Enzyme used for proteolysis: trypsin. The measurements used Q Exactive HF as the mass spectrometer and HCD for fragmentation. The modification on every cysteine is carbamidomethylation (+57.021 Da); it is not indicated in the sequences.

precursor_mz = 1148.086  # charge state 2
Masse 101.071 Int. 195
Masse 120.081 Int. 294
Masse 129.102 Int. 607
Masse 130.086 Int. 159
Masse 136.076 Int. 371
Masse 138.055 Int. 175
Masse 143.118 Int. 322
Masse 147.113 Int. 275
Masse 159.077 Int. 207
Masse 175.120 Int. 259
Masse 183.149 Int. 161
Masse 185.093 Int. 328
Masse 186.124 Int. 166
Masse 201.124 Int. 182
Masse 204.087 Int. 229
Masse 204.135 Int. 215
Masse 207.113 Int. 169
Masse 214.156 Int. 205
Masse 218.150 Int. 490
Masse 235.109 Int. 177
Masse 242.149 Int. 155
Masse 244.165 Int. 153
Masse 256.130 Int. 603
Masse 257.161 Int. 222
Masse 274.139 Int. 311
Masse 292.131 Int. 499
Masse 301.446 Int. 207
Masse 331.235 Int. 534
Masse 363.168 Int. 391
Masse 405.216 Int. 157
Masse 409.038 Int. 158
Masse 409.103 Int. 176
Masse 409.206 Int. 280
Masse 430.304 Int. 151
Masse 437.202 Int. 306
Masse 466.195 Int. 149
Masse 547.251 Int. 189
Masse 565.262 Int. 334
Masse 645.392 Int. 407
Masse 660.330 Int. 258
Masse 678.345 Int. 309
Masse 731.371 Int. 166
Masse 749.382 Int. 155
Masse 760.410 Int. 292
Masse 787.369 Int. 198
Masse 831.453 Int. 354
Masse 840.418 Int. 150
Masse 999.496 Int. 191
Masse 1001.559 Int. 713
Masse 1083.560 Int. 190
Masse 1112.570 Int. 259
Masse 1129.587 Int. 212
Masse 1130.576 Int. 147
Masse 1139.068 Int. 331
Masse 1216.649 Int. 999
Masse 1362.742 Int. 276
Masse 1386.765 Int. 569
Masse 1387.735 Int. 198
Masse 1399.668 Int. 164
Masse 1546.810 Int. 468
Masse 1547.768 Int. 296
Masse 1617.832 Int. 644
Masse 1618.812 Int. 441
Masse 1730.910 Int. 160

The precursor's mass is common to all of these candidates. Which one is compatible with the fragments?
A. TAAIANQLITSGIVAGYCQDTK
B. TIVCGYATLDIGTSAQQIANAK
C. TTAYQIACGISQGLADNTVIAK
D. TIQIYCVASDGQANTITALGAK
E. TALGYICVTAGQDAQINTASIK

C, TTAYQIACGISQGLADNTVIAK.

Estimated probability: 99%
Annotated peaks:
imm. Q 101.071
y1-H2O 129.102
y1-NH3 130.086
imm. Y 136.076
y1 147.113
b2-H2O 185.093
y2-NH3 201.124
AY-CO internal 207.113
QI-CO internal 214.156
y2 218.150
AY internal 235.109
QI internal 242.149
b3-H2O 256.130
b3 274.139
YQ internal 292.131
y3 331.235
AYQ internal 363.168
YQI internal 405.216
a4 409.206
y4 430.304
b4 437.202
b5-H2O 547.251
b5 565.262
y6 645.392
b6-H2O 660.330
b6 678.345
b7-H2O 731.371
b7 749.382
y7 760.410
y8 831.453
y10 1001.559
prec-H2O^2 1139.068
y12 1216.649
y14 1386.765
y16 1617.832
y17 1730.910